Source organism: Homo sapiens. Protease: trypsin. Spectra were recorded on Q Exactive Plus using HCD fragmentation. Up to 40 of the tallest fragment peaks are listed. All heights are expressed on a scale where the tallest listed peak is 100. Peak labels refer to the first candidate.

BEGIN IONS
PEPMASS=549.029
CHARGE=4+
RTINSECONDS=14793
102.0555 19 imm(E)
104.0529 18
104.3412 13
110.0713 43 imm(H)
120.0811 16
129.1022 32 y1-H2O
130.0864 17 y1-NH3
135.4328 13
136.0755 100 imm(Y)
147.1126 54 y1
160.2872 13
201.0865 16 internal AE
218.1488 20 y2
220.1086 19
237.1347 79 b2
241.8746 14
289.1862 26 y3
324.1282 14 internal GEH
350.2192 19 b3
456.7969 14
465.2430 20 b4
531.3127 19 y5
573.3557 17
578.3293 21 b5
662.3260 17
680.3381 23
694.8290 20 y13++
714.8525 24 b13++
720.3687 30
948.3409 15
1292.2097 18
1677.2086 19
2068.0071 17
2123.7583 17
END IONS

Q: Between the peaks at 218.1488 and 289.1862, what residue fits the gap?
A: For a gap of 71.0374, the match is alanine (A), with residue mass 71.0371.

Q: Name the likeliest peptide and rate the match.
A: VHLDIQVGEHANDYAEIAAK
Probability correct: 99%

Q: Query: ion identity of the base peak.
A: The ion at m/z 136.0755 is imm(Y), corresponding to the immonium ion of tyrosine.